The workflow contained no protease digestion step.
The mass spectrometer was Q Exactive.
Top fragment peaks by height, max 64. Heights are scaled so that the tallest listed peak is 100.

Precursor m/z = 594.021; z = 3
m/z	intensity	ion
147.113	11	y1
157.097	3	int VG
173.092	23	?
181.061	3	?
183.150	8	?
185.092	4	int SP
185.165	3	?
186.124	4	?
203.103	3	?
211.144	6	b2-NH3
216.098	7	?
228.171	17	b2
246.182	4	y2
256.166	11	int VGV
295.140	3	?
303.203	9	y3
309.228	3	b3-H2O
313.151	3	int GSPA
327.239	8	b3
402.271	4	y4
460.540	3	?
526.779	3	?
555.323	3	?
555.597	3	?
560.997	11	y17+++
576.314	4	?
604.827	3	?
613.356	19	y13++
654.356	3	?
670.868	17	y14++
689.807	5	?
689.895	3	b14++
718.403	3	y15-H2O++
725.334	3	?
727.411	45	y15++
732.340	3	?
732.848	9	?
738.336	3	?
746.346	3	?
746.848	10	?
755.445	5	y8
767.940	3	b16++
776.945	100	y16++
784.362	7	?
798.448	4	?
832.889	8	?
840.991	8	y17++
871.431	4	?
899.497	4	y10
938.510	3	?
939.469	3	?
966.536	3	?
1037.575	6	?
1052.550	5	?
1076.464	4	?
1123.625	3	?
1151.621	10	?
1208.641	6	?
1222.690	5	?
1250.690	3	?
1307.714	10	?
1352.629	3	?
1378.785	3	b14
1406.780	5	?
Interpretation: VKVLDAVRGSPAANVGVK
How sure: very high
Could also be: -
Modified residues: none; Intensity explained: 60%; From protein: Transthyretin (TTR, O46375); Position in protein: 34-51; Order taken from the database: A6-R8, G9-S10, P11-N14